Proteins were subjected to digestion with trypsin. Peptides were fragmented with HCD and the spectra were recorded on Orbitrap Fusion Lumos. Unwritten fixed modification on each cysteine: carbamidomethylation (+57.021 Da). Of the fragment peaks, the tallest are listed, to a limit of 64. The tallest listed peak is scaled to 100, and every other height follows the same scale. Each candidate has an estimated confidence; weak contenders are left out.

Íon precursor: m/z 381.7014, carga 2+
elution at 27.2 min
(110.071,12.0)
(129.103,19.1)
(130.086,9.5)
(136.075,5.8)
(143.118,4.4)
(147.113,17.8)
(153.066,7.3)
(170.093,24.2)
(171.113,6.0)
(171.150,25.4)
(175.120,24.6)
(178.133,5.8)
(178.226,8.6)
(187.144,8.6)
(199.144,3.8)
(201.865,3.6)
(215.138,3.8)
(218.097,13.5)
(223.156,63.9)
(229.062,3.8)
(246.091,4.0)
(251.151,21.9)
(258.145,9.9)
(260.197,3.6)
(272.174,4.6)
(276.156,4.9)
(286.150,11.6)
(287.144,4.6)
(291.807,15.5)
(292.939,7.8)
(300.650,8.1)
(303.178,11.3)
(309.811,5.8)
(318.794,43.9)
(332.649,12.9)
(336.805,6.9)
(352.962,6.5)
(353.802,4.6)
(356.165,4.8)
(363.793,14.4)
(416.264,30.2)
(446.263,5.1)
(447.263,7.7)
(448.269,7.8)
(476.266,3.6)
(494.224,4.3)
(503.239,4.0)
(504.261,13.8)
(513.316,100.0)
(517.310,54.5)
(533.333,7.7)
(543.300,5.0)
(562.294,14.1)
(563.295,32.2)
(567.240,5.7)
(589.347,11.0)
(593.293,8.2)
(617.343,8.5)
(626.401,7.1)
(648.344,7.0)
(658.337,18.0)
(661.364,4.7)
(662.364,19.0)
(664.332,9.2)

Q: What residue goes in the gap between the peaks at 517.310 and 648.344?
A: Gap 131.034: methionine (M), residue mass 131.040.

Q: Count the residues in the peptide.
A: It contains 7 residues.

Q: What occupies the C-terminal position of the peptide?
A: Arginine (R).

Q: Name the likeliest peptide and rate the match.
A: NMTLAGR 0.95

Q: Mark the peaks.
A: y1 (175.120), y3 (303.178), y4 (416.264), y5 (517.310), y6 (648.344), b2 (246.091), y3-NH3 (286.150), b2-NH3 (229.062), a2 (218.097)

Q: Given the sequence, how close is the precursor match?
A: Calculated m/z: 381.7000; error: +3.7 ppm.